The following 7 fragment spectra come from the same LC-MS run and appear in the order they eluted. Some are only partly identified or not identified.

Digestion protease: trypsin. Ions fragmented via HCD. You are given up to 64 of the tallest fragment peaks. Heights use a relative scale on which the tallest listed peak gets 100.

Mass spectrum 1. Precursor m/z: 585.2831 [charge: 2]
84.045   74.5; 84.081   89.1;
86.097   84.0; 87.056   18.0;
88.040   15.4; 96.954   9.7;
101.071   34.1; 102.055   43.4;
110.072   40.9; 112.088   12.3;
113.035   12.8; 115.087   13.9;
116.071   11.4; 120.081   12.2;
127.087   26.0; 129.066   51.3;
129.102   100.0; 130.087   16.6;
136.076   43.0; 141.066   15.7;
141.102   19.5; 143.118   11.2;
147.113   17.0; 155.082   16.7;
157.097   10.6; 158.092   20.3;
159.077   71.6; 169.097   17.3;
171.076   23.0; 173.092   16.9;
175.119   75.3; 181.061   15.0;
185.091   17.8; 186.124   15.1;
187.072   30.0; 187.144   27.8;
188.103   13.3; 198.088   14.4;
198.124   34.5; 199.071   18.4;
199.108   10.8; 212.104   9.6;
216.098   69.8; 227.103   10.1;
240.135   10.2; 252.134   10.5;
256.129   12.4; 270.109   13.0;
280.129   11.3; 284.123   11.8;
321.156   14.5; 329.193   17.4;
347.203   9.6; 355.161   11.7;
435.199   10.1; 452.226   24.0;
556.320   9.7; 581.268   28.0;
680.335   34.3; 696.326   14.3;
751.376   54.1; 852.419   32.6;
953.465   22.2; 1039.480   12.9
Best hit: TNTTAVENYR as its M+1 isotope (confidence 0.99)
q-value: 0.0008 | Measured neutral mass: 1168.552 Da (M+1 peak)
Peak labels:
imm E-H2O: 84.045
imm N: 87.056
imm E: 102.055
imm R-NH3: 112.088
imm Y: 136.076
y1-NH3+: 158.092
y1+: 175.119
a2+: 188.103
b2-H2O+: 198.088
b2-NH3+: 199.071
b2+: 216.098
y2-NH3+: 321.156
y3-NH3+: 435.199
y3+: 452.226
y4+: 581.268
y5+: 680.335
y6+: 751.376
y7+: 852.419
y8+: 953.465

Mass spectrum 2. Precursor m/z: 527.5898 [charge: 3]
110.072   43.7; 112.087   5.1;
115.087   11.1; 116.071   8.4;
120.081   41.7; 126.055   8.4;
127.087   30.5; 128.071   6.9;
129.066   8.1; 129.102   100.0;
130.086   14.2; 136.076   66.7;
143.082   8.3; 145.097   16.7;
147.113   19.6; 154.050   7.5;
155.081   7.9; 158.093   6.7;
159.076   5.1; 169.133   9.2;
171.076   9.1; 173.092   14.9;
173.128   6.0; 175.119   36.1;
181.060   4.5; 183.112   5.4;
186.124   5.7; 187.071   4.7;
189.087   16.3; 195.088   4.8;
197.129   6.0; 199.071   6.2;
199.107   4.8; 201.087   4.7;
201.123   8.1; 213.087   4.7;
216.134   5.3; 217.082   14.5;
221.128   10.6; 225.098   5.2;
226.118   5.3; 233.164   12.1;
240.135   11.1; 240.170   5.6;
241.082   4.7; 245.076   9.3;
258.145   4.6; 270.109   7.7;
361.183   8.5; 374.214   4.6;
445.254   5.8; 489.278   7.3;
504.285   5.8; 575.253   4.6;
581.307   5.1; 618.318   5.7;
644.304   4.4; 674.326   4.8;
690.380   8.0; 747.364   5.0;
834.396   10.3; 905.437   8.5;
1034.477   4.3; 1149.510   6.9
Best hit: IFK[Carbamyl]DEASEEKGER (confidence 0.60) / [Carbamyl]-IFKDEASEEKGER (confidence 0.30)
Localization is not certain.
Measured neutral mass: 1579.748 Da
Peak labels (top candidate):
imm R-NH3: 112.087
imm F: 120.081
y1-NH3+: 158.093
y1+: 175.119
a2+: 233.164
y3+: 361.183
y4+: 489.278
y10++: 575.253
y5+: 618.318
b6+: 747.364
b7+: 834.396
y8+: 905.437
y9+: 1034.477
y10+: 1149.510

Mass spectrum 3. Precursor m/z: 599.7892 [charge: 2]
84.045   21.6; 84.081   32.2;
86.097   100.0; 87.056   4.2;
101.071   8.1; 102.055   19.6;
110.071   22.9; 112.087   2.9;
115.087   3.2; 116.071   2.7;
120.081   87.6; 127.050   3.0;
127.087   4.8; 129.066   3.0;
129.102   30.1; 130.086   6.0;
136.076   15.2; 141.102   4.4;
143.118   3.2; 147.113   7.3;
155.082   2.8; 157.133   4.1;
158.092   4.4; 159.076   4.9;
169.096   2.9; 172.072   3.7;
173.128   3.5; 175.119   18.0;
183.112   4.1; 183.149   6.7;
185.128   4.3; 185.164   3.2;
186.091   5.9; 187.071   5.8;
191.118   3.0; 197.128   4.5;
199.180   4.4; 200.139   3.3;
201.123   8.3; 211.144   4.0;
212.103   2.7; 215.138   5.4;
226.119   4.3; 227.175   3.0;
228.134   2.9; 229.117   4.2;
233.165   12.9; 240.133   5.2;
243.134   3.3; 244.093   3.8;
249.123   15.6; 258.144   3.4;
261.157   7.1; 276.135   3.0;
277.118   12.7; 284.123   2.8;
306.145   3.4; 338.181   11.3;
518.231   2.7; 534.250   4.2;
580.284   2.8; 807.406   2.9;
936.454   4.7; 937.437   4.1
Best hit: FEAFGLSE[Carbamidomethyl]NK (confidence 0.40) / none of these (confidence 0.60)
Measured neutral mass: 1197.564 Da
Peak labels:
imm E-H2O: 84.045
imm K-NH3: 84.081
imm L/I: 86.097
imm N: 87.056
imm E: 102.055
imm F: 120.081
y1-H2O+: 129.102
y1-NH3+: 130.086
y1+: 147.113
int(GLS-H2O): 240.133
a2+: 249.123
int(GLS): 258.144
y2+: 261.157
int(AFG): 276.135
b2+: 277.118
y4+: 534.250

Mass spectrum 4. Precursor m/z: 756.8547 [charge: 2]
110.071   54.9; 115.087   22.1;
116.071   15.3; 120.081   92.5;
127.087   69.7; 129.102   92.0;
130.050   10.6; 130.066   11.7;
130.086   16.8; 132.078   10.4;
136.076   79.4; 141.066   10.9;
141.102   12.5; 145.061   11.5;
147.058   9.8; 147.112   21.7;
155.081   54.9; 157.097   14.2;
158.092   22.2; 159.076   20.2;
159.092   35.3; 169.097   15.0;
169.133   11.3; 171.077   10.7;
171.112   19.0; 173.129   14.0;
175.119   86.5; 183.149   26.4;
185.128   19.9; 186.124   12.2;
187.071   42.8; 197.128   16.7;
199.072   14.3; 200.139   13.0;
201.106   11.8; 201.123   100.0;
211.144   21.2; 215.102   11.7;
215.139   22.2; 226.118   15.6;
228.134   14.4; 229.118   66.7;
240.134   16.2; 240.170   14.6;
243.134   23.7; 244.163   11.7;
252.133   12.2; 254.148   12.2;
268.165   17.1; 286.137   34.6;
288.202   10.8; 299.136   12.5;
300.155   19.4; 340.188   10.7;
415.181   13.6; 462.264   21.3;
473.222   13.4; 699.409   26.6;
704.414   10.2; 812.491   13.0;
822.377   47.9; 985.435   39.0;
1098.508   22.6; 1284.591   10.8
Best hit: DLGELYGC[Carbamidomethyl]E[Methyl]SSLR (confidence 0.90)
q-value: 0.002 | Measured neutral mass: 1511.695 Da
Peak labels:
imm Y: 136.076
y1-NH3+: 158.092
y1+: 175.119
a2+: 201.123
b2+: 229.118
b3+: 286.137
y2+: 288.202
int(LGE): 300.155
b4+: 415.181
y4+: 462.264
y7+: 822.377
y8+: 985.435
y9+: 1098.508
y11+: 1284.591

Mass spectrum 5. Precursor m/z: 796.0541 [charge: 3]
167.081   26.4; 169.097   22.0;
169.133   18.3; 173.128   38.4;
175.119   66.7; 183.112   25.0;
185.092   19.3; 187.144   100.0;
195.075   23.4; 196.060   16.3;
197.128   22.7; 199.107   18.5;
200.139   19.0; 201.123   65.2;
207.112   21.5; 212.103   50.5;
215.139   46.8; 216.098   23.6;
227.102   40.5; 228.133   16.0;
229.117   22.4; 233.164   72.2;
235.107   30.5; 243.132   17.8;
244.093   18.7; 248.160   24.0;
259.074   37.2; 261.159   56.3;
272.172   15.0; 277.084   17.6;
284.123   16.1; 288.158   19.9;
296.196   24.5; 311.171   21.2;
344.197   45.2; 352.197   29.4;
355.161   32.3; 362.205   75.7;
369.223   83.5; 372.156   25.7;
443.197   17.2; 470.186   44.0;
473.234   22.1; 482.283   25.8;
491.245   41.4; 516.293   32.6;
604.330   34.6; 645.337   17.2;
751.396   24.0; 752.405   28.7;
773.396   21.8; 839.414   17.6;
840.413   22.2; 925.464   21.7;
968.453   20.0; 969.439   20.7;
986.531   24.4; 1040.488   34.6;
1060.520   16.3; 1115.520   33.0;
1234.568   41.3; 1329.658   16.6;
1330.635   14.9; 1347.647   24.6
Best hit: ISISPEQDFTNIDSSFIENTK as its M+1 isotope (confidence 0.90)
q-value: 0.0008 | Measured neutral mass: 2385.140 Da (M+1 peak)
Peak labels:
a2+: 173.128
b2-H2O+: 183.112
b2+: 201.123
y2+: 248.160
int(SIS): 288.158
b3-H2O+: 296.196
int(PEQ): 355.161
y3+: 362.205
int(PEQD): 470.186
y4-H2O+: 473.234
y4+: 491.245
y5+: 604.330
y6+: 751.396
y6+ isotope: 752.405
y8+: 925.464
y9+: 1040.488

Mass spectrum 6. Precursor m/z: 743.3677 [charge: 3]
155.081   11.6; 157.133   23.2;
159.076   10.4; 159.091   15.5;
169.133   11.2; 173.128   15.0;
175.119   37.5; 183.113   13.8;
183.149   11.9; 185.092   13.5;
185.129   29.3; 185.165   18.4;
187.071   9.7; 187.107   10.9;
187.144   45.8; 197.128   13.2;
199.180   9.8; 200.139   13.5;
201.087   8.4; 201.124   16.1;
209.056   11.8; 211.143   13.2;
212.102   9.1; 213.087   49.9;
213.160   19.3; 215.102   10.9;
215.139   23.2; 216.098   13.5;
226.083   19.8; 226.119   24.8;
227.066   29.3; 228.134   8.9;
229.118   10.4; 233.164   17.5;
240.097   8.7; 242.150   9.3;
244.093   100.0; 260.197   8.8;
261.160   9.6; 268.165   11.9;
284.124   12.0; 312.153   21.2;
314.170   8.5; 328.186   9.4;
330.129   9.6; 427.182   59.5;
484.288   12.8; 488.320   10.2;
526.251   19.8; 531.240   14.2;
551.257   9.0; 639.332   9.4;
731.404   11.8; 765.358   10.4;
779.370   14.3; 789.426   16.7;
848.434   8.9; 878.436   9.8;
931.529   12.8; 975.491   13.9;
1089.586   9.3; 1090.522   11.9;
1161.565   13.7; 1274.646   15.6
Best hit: DQAPDVDVLLADADGTFHSIK as its M+1 isotope (confidence 0.90)
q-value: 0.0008 | Measured neutral mass: 2227.081 Da (M+1 peak)
Peak labels:
a2+: 216.098
b2-H2O+: 226.083
b2-NH3+: 227.066
b2+: 244.093
y2+: 260.197
int(APD): 284.124
int(VDV): 314.170
int(DVL): 328.186
int(DVD): 330.129
int(PDVD): 427.182
y4+: 484.288
int(PDVDV): 526.251
int(PDVDVL): 639.332
y7+: 789.426
y9+: 975.491
y10+: 1090.522
y11+: 1161.565
y12+: 1274.646

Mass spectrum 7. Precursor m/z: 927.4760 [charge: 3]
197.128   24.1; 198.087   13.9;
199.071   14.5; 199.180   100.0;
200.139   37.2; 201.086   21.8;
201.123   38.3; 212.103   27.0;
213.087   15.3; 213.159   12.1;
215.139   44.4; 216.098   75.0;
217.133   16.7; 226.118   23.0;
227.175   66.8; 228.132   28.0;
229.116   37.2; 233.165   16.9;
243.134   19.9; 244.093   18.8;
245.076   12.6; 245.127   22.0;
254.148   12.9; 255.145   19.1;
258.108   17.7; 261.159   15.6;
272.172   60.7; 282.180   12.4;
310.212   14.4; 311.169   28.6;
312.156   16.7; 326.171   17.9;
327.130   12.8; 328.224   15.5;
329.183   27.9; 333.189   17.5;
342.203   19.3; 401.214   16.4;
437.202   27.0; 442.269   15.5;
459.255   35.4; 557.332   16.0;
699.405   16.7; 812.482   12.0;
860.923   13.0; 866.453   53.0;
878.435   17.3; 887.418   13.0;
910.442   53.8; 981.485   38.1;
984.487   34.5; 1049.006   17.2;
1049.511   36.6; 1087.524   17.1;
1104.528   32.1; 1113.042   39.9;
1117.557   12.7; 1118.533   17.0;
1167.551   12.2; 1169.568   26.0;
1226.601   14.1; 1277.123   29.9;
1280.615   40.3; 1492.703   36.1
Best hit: LLTNIQEFTARPDIADDC[Carbamidomethyl]FLLASR as its M+1 isotope (confidence 0.99)
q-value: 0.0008 | Measured neutral mass: 2779.406 Da (M+1 peak)
Peak labels:
a2+: 199.180
b2+: 227.175
y2-NH3+: 245.127
b3-H2O+: 310.212
int(LTN-H2O): 311.169
int(PDI): 326.171
b3+: 328.224
int(LTN): 329.183
y3+: 333.189
b4+: 442.269
y7+: 866.453
y8+: 981.485
y17++: 984.487
y18++: 1049.006
y18++ isotope: 1049.511
y19-NH3++: 1104.528
y19++: 1113.042
y10+: 1167.551
y20++: 1169.568
y21++: 1226.601
y22++: 1277.123
y11+: 1280.615
y13+: 1492.703